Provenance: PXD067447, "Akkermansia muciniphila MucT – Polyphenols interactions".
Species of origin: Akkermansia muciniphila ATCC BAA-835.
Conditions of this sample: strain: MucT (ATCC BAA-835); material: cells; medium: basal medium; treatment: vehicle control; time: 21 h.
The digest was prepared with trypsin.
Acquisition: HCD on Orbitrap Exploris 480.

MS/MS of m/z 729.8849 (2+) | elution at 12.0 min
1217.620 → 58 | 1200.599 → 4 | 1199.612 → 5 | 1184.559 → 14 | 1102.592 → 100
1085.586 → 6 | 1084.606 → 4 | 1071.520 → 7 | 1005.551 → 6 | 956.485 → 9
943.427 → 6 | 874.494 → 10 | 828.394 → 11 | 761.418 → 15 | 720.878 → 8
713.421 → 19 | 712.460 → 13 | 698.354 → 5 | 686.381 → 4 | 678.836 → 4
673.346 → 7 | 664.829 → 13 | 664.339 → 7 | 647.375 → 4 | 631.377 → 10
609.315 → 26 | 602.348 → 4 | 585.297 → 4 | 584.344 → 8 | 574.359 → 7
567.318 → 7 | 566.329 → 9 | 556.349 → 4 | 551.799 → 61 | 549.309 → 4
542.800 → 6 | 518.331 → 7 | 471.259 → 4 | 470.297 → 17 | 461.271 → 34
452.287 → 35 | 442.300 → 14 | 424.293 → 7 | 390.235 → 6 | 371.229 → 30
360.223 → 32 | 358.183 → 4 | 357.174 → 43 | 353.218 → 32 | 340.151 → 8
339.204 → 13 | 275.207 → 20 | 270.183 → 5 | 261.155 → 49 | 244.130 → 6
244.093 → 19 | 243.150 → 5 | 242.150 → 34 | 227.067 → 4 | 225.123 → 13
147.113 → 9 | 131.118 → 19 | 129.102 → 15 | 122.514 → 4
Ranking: {"LQDPMLNEKDKK": "99%"}
Mods: none
Formula: C62H107N17O21S
Error: +0.3 ppm
Share of listed intensity explained: 54%
Cleavages seen: 11 of 11
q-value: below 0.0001
Protein: Outer membrane chaperone Skp (OmpH) (Amuc_0405, B2UND1)
Measured neutral mass: 1457.755 Da
Residues the ladder does not order: none
Assigned peaks:
1102.592: y9
551.799: y9^2
1217.620: y10
357.174: b3
242.150: b2
609.315: y10^2
275.207: y2
244.093: int QD
129.102: y1-H2O
761.418: y6
1184.559: b10
225.123: b2-NH3
664.829: y11-NH3^2
874.494: y7
147.113: y1
340.151: b3-NH3
720.878: precursor-H2O^2
664.339: y11-H2O^2
518.331: y4
673.346: y11^2
244.130: int KD
390.235: y3
542.800: y9-H2O^2
1005.551: y8
1199.612: y10-H2O
698.354: b6
1200.599: y10-NH3
647.375: y5